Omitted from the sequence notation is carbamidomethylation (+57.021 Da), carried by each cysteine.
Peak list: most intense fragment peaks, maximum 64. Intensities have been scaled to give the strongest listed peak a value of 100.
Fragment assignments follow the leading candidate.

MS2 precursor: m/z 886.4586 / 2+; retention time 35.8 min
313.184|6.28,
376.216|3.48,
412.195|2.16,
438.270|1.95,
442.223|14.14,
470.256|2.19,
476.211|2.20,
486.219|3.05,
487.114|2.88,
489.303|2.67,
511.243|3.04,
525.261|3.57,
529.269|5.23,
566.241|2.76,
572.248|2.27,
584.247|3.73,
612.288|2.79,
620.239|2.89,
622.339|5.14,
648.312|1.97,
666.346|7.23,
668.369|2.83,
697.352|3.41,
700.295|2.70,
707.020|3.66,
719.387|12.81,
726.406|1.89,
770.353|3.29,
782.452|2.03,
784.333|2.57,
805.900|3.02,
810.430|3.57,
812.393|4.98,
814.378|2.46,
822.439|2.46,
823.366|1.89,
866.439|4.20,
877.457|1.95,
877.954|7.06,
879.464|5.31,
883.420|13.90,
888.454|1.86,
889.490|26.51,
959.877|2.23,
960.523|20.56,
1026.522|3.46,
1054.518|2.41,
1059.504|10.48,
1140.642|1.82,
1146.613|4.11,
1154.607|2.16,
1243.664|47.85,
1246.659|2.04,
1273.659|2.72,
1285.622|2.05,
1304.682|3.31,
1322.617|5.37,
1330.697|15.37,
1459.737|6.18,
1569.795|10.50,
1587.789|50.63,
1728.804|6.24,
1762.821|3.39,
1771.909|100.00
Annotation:
ion	m/z
y3 +TQK	376.216
y4 +L	489.303
y6 +TE	719.387
y8 +GL	889.490
y9 +A	960.523
y10 +W	1146.613
y11 +P	1243.664
y11 2+	622.339
y12 +S	1330.697
y13 +E	1459.737
y14 +Q	1587.789
b3 +AIQ	313.184
b4 +E	442.223
b5 +S	529.269
b7 +PW	812.393
b8 +A	883.420
b11 +GLT	1154.607
y14-H2O	1569.795
b5-H2O	511.243
parent-H2O 2+	877.457
parent-NH3 2+	877.954
parent	1771.909
internal-PWAG	412.195
ID: AIQESPWAGLTELTQK
Confidence: high
Modified residues: none
Calculated monoisotopic mass: 1770.9152 Da
Precursor error: -7.1 ppm
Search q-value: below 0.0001
From protein: Glycogen debranching enzyme (PDIGIT_LOCUS14894, A0A9W4UTS3)
Location: 1498-1513
Protein's organism: Periconia digitata
Observed mass: 1770.903 Da
Order taken from the database: A1-I2, G9-L10, T14-K16

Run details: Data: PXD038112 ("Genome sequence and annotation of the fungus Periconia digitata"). The sample derives from Periconia digitata. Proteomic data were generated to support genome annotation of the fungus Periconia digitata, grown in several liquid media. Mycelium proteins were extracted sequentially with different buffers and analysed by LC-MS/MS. Digestion was done with trypsin. The instrument was timsTOF Pro.